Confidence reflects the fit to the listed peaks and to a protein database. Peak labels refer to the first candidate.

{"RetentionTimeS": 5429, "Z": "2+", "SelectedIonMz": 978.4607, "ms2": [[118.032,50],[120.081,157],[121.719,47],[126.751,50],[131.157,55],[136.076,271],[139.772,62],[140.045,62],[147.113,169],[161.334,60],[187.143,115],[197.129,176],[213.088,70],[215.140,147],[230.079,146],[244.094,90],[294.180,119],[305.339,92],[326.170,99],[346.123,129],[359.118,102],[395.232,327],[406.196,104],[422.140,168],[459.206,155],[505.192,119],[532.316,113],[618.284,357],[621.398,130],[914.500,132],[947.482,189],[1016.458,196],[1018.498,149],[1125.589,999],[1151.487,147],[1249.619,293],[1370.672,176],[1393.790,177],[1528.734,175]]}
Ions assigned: 147.113 y1; 294.180 y2; 395.232 y3; 621.398 y5; 1125.589 y9; 215.140 b2; 459.206 b4; 197.129 b2-H2O; 326.170 b3-H2O; 187.143 a2; 213.088 int. PD; 244.094 int. DQ; 346.123 int. TED; 359.118 int. DQD; 406.196 int. YEL; 505.192 int. EPDY; 120.081 F immonium; 136.076 Y immonium
Proposed peptide: LTEDQDEPDYELITFK
Reliability: 90%
Modified residues: none
Formula: C87H130N18O33
Calculated monoisotopic mass: 1954.9048 Da
Mass error: +1.1 ppm
Intensity explained: 55%
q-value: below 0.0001
From protein: Putative dipeptidase SAV1751 (SAV1751, Q7A2R1)
Residues: 195-210
Protein's organism: Staphylococcus aureus
Residues whose order the peaks leave open: L1-T2, E3-D4, Q5-E7, P8-E11

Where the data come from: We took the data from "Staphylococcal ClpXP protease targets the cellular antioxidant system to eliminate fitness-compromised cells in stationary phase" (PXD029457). The sample was sourced from Staphylococcus aureus. Cleaved with trypsin. Data were collected on Orbitrap Fusion Lumos.